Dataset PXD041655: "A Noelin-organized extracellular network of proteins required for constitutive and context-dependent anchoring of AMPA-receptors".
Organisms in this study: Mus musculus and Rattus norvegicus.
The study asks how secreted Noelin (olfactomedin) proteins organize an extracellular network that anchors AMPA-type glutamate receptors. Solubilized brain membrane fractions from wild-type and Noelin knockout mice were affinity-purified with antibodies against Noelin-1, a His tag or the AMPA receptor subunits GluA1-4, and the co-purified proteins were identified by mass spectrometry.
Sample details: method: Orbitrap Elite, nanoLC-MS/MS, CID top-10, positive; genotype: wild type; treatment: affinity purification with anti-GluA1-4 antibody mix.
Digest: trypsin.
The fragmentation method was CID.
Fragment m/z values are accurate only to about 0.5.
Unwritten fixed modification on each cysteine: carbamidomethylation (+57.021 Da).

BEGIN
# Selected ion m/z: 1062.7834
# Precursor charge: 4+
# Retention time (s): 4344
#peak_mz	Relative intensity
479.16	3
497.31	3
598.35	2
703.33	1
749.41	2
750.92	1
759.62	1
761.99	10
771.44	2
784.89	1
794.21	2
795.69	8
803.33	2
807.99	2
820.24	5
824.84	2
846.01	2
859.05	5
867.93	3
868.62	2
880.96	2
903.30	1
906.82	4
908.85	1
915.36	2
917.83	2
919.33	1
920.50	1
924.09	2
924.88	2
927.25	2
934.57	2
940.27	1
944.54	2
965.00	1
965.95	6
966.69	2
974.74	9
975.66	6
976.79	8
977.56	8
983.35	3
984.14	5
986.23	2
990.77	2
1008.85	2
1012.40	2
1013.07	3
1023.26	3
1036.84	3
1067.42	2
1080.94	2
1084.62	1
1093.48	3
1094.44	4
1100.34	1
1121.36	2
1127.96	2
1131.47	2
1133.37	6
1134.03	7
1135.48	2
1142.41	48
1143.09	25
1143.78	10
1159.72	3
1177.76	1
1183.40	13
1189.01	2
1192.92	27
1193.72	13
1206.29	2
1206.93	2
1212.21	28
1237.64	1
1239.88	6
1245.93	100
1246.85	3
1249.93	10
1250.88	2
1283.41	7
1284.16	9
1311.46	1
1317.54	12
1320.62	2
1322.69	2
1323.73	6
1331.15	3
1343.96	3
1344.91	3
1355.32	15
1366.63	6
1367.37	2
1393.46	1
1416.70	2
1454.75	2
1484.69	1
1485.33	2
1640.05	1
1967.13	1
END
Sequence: SVNTITSFCGTLHVSFITPSFPTDGTHPFVIQMRPDLK
Estimated confidence: strong, 90%
Mods: only the fixed ones | Theoretical neutral mass: 4247.1184 Da | Precursor mass error: -3.3 ppm | Intensity explained: 21% | Cleavages seen: 5 of 37 | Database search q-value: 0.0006 | Precursor neutral mass: 4247.104 Da | Residues the ladder does not order: S1-S15, F16-I17, S20-F21, P22-K38
Fragment matches: y(20)^2+ (1142.41), y(21)^2+ (1192.92), y(20)^3+ (761.99), b(18)-H2O^2+ (974.74), y(21)^3+ (795.69), y(17)^2+ (976.79), b(5)-H2O (497.31), y(19)^2+ (1093.48), b(6)-H2O (598.35), y(23)^2+ (1322.69)